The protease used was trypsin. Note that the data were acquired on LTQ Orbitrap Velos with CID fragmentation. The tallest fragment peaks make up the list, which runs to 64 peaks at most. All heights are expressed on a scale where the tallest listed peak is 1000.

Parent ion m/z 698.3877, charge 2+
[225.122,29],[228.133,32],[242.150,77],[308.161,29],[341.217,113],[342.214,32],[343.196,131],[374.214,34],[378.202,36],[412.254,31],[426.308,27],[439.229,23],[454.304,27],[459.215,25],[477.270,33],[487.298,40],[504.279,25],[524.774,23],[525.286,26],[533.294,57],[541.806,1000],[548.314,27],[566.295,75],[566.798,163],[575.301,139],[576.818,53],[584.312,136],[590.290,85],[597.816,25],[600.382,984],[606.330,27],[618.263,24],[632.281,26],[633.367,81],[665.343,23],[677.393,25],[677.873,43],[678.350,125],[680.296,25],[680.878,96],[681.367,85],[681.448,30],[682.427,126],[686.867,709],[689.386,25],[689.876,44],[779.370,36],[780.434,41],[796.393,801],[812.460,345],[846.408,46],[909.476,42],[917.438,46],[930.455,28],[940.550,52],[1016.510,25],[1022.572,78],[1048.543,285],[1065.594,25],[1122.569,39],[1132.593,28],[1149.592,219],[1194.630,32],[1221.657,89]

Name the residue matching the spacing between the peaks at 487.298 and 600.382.
The gap equals 113.084 and corresponds to leucine or isoleucine (L/I), which has a residue mass of 113.084.

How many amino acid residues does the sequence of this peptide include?
12 residues long.

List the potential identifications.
{"AIENRPDLLQAR": "almost certain, 99%"}

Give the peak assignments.
| m/z | ion |
|---|---|
| 374.21 | y3 |
| 487.30 | y4 |
| 600.38 | y5 |
| 812.46 | y7 |
| 541.81 | y9(2+) |
| 606.33 | y10(2+) |
| 584.31 | b5 |
| 681.37 | b6 |
| 796.39 | b7 |
| 909.48 | b8 |
| 1221.66 | b11 |
| 533.29 | y9-17(2+) |
| 1194.63 | y10-17 |
| 597.82 | y10-17(2+) |
| 779.37 | b7-17 |
| 689.39 | precursor-18(2+) |
| 689.88 | precursor-17(2+) |
| 242.15 | internal LQ |